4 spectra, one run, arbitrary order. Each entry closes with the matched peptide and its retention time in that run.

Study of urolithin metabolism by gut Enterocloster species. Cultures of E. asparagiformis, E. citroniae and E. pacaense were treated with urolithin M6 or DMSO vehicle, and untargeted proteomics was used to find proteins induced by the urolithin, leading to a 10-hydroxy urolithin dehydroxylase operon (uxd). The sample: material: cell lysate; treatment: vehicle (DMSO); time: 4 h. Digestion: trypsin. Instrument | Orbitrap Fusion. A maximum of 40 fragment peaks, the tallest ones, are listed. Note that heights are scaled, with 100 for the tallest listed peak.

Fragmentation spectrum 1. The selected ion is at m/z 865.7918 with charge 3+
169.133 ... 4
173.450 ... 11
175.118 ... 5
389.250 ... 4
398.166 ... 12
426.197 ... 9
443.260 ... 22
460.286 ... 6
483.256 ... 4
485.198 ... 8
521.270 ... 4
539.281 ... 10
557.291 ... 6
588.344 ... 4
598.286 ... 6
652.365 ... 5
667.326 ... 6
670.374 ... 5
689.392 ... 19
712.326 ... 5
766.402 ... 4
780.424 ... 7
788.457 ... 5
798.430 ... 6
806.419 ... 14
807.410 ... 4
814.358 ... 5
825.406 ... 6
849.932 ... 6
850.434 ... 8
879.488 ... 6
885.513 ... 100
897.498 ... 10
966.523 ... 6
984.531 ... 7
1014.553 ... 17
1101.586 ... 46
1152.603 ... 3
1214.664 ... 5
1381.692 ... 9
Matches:
1. EGALSVIGAVSPAGGDISEPVTQATLR - 99%
Ion assignments:
- y1, 175.12
- y3, 389.25
- PAGGD internal, 398.17
- y8^2+, 443.26
- y4, 460.29
- b6-H2O, 539.28
- b6, 557.29
- y5, 588.34
- b7-H2O, 652.37
- b7, 670.37
- y6, 689.39
- b9-H2O, 780.42
- y7, 788.46
- b9, 798.43
- y16^2+, 806.42
- y17^2+, 849.93
- y17^2+ isotope, 850.43
- b10-H2O, 879.49
- y8, 885.51
- b10, 897.50
- b11-H2O, 966.52
- b11, 984.53
- y9, 1014.55
- y10, 1101.59
- y11, 1214.66
- b16, 1381.69
Elution time: 122.3 minutes

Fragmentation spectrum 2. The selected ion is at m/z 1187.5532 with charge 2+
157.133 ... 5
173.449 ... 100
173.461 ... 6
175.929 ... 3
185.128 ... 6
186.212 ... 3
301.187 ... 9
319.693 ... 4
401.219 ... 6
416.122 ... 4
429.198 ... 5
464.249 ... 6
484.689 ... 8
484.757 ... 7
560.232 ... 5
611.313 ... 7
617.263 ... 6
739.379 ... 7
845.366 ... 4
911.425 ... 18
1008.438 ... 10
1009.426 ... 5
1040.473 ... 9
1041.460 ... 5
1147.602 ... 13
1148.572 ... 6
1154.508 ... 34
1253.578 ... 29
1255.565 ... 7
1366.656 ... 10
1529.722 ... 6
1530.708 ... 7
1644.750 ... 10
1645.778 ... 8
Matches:
1. ALEDMGLDYIVNEGDGAFYGPK - 99%
Ion assignments:
- a2, 157.13
- b2, 185.13
- y3, 301.19
- b4, 429.20
- y4, 464.25
- b5, 560.23
- y5, 611.31
- b6, 617.26
- y7, 739.38
- b8, 845.37
- y9, 911.43
- b9, 1008.44
- y10, 1040.47
- y11, 1154.51
- y12, 1253.58
- y13, 1366.66
- y14, 1529.72
- y15, 1644.75
Elution time: 140.3 minutes

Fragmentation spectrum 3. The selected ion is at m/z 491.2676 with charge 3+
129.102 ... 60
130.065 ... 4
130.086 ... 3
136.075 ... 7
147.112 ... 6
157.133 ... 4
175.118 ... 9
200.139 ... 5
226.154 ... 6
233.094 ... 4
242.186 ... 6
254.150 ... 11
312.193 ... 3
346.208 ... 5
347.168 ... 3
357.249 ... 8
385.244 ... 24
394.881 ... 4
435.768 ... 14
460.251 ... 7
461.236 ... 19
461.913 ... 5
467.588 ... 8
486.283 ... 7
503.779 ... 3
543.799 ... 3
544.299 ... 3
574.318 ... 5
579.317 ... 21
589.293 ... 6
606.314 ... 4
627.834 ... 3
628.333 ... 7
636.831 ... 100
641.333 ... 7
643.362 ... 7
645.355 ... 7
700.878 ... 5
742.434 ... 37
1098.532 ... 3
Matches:
1. AKDADRLIELGDR - 99%
Ion assignments:
- y1, 175.12
- b2, 200.14
- y3, 347.17
- y4, 460.25
- y12^3+, 467.59
- y8^2+, 486.28
- y9^2+, 543.80
- y9^2+ isotope, 544.30
- y10^2+, 579.32
- y5, 589.29
- y11^2+, 636.83
- y12^2+, 700.88
Elution time: 63.9 minutes

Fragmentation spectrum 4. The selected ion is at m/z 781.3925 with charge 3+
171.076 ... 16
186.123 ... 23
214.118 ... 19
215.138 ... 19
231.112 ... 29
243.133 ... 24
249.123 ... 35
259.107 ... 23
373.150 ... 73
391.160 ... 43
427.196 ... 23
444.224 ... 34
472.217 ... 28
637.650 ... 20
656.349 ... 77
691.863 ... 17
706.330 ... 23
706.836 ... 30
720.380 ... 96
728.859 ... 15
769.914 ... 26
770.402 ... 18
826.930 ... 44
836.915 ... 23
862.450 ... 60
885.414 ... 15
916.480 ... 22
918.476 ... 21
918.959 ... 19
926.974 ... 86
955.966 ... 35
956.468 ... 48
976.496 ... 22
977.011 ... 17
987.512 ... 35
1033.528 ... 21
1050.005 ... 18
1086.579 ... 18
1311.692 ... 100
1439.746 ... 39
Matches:
1. EFNVEANVGAPQVAYKETFTK - 99%
Ion assignments:
- NV-CO internal, 186.12
- NV internal, 214.12
- a2, 249.12
- b2-H2O, 259.11
- b3-H2O, 373.15
- b3, 391.16
- b4-H2O, 472.22
- y11^2+, 656.35
- y12^2+, 691.86
- y13^2+, 720.38
- y14^2+, 769.91
- y15^2+, 826.93
- y16^2+, 862.45
- b8-H2O, 885.41
- y7, 916.48
- y17^2+, 926.97
- y18^2+, 976.50
- y8, 987.51
- y19^2+, 1033.53
- y9, 1086.58
- y11, 1311.69
- y13, 1439.75
Elution time: 98.0 minutes